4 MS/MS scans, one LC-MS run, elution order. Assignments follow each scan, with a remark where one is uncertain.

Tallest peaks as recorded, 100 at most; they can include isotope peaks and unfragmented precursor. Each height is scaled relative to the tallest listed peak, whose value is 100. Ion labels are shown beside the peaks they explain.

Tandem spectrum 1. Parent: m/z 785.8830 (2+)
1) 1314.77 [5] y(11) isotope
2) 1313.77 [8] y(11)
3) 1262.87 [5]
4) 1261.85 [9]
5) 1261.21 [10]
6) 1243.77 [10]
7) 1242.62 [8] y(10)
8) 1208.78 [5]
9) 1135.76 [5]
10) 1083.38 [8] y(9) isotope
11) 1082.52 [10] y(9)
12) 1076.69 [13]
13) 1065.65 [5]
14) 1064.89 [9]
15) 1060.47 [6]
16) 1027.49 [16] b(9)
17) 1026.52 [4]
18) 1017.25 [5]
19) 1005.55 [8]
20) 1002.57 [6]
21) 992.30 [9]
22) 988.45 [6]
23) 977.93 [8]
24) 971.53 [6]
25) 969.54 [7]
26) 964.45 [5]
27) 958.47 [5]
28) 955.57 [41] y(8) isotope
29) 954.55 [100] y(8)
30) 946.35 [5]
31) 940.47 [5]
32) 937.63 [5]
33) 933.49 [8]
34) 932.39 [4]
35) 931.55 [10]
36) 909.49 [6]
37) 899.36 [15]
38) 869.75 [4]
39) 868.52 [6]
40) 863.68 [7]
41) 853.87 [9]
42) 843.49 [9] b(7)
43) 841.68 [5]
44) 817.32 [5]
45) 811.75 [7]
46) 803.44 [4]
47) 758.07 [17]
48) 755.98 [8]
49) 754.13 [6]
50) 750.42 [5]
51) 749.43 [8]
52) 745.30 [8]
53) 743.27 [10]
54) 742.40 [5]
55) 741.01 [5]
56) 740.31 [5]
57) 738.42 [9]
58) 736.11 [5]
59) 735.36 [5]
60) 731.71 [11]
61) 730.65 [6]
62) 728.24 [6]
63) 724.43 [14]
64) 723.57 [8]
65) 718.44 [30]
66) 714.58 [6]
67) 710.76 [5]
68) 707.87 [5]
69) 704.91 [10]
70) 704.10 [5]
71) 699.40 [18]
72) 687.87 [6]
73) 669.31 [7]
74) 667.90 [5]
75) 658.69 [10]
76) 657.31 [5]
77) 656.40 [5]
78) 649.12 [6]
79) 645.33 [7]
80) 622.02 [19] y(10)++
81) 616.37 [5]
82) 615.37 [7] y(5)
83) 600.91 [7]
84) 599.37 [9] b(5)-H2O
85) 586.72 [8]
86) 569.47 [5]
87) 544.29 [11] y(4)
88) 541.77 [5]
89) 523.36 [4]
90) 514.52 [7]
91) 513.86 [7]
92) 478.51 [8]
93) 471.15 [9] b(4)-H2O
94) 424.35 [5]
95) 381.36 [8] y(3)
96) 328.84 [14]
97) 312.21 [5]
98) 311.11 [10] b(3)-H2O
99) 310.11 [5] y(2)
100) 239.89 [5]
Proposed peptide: [+27.9949]-QTAC[+57.0215]KPEIAYAYK (prob. 90%)

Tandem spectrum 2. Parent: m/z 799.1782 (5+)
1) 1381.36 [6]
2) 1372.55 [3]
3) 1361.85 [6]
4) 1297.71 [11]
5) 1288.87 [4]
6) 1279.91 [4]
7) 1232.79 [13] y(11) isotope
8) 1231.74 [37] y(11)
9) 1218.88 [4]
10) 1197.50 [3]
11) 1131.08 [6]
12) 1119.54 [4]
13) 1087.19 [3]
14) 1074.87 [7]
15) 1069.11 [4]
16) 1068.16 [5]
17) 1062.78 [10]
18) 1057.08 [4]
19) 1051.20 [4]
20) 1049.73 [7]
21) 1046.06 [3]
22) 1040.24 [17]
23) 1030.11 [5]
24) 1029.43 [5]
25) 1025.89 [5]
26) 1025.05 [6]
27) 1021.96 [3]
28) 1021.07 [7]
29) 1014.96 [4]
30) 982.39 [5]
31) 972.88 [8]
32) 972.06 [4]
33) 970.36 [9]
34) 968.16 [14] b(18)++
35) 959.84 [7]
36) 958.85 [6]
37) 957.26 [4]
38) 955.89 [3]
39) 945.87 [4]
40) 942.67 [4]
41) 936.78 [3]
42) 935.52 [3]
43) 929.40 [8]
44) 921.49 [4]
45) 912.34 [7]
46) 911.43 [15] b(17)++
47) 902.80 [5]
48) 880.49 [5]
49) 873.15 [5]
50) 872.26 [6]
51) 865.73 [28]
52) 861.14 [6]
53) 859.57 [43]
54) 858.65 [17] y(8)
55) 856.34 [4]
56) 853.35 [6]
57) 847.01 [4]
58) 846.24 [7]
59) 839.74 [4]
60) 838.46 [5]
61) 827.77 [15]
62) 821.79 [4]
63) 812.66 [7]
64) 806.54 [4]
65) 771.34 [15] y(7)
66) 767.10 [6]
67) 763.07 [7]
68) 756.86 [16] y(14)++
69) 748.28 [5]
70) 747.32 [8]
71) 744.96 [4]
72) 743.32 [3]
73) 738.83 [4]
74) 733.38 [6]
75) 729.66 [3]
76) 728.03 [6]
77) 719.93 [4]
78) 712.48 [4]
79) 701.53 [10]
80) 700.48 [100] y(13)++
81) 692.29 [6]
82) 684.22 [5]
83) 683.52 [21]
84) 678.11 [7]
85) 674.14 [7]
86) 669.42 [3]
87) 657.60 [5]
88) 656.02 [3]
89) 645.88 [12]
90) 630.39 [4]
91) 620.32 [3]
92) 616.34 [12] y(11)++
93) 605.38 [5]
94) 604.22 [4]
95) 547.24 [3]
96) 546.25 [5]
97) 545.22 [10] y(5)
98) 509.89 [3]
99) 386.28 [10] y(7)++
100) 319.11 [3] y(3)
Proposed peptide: LHDNQN[+0.9840]GWSGDSAPVELILSDETLPAPEFSPEPESGR (prob. 65%); or LHDN[+0.9840]QNGWSGDSAPVELILSDETLPAPEFSPEPESGR (prob. 15%); or LHDNQ[+0.9840]NGWSGDSAPVELILSDETLPAPEFSPEPESGR (prob. 5%)

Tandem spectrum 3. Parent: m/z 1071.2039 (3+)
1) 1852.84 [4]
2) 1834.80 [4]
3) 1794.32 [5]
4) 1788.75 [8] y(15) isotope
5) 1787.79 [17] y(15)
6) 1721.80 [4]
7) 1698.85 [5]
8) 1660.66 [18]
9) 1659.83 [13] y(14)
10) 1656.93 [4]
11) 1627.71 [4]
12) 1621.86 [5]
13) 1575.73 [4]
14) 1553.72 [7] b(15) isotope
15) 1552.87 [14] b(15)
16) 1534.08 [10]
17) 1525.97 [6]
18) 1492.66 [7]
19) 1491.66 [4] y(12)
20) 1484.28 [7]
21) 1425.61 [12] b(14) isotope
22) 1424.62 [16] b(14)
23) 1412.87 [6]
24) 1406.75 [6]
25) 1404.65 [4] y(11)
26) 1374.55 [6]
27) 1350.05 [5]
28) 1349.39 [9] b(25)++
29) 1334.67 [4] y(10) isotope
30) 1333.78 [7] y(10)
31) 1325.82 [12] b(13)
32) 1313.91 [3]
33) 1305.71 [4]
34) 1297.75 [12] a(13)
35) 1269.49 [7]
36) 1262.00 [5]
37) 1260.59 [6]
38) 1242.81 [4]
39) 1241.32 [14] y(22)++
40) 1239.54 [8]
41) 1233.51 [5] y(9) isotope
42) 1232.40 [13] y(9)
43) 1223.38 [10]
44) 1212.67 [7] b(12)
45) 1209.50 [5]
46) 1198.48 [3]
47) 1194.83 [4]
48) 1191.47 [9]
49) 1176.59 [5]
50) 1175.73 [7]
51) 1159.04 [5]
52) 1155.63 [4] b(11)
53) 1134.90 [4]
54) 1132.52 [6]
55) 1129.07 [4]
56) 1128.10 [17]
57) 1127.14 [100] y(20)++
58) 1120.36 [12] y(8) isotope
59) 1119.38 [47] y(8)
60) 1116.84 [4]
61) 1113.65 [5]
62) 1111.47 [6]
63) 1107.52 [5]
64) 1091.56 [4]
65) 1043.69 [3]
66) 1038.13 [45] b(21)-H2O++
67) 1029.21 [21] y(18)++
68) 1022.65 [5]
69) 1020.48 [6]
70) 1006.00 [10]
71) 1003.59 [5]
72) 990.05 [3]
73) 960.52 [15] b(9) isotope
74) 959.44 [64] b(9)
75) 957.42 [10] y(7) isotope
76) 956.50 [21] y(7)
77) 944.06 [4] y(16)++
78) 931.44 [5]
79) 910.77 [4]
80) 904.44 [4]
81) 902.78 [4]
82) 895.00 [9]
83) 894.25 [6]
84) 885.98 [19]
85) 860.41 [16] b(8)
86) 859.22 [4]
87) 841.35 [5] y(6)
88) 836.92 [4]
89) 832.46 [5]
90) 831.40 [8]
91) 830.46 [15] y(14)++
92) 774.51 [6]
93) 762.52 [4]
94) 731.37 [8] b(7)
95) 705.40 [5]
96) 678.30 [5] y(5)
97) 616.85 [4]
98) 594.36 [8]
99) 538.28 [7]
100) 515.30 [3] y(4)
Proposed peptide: VGFEAVQEVPVGLVQPASATLYDYYNPER (prob. 99%)

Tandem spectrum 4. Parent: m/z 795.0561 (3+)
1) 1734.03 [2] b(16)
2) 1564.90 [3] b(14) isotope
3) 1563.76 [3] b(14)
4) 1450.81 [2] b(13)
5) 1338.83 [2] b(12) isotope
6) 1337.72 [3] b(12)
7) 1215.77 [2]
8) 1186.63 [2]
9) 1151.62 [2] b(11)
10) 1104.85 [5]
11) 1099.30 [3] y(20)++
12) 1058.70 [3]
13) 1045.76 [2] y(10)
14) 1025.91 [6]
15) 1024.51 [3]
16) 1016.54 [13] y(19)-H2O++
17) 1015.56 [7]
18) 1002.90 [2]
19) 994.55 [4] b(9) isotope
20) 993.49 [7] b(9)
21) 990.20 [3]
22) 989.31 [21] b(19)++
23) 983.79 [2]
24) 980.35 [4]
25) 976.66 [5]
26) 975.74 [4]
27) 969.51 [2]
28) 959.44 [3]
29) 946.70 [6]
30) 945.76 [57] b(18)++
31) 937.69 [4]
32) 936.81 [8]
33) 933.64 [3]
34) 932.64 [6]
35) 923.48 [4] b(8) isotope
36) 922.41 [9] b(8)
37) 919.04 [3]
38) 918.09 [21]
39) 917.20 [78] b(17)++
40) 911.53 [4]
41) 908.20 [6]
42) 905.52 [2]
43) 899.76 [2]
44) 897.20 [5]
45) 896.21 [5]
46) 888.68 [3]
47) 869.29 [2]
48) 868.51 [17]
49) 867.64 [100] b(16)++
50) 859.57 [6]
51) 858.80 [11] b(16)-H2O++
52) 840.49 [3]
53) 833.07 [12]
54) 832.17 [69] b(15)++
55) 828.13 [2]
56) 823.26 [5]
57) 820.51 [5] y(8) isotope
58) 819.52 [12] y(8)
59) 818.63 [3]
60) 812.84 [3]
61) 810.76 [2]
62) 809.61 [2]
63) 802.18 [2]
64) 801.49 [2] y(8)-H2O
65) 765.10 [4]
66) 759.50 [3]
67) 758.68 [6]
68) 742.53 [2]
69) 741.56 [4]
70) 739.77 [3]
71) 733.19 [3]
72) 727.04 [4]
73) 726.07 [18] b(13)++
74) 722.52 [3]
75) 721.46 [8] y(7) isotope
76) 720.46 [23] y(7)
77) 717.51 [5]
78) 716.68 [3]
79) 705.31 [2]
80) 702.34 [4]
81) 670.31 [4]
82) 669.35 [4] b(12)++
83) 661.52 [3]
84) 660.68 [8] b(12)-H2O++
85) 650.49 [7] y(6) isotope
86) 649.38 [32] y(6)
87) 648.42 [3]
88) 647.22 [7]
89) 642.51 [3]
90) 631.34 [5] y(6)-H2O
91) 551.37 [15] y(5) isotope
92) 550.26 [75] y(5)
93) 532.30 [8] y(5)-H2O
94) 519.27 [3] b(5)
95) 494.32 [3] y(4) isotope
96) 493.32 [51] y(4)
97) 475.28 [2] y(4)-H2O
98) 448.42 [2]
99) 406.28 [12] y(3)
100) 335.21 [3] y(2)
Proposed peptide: ANFDAQQFAGTWLLVAVGSAC[+57.0215]R via the M+1 peak (prob. 85%)

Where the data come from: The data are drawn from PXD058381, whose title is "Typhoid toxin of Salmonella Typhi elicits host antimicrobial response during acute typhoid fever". Organism(s): Homo sapiens. Plasma proteomics of human participants challenged with wild-type toxigenic or toxin-negative Salmonella Typhi, compared with uninfected baseline samples. The study asks which host proteins are released in response to typhoid toxin during bacteraemia. Sample conditions: material: blood plasma, immunodepleted of 14 abundant proteins. Peptides were produced with trypsin as the protease. The fragmentation method was CID, and the measurements were made on LTQ Orbitrap Elite. Fragment m/z values are accurate only to about 0.5.